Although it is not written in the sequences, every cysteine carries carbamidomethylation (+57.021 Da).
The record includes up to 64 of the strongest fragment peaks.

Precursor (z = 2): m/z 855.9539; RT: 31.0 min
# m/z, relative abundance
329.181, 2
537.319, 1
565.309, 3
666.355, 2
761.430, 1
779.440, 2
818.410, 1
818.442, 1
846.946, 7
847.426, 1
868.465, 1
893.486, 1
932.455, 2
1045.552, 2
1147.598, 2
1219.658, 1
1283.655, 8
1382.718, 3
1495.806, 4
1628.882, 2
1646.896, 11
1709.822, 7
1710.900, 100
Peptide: SQLVHTLNGSAM(ox)ALPR [90%]
Modified residues: oxidation on M12
Chemical formula: C72H123N23O23S
Share of listed intensity explained: 86%
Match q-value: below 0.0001
Fragment ions: 1710.900 prec; 1283.655 y12; 846.946 prec-H2O²⁺; 1495.806 y14; 1382.718 y13; 565.309 b5; 779.440 b7; 329.181 b3; 666.355 b6; 1045.552 y10; 932.455 y9; 868.465 y9-CH4SO; 818.410 y8; 847.426 prec-NH3²⁺; 893.486 b8; 1219.658 y12-CH4SO; 761.430 b7-H2O

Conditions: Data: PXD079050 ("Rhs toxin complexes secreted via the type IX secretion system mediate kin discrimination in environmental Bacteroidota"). Source species: Chryseobacterium nematophagum. The proteins were cleaved with trypsin. The data come from timsTOF HT.